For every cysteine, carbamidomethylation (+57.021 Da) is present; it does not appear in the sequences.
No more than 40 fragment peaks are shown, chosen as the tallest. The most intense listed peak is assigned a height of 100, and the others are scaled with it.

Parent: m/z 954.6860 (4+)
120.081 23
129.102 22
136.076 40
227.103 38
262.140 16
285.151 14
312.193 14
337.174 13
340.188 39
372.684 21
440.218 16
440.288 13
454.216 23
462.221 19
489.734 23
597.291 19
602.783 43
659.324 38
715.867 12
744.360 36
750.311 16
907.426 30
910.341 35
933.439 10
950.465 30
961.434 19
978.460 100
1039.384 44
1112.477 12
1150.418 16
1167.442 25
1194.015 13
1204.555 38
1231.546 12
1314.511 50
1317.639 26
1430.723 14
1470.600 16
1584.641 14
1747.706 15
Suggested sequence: no reliable match
Measured neutral mass: 3814.715 Da

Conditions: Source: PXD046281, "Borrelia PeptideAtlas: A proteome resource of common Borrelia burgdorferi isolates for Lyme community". The analysed material came from Borreliella burgdorferi. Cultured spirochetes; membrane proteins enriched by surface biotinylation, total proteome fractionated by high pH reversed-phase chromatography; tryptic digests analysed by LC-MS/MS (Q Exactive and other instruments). The sample: run type: fraction series; strain: B31-5A4; extract: total proteome, high pH reversed-phase fractionation; fraction: fraction 10.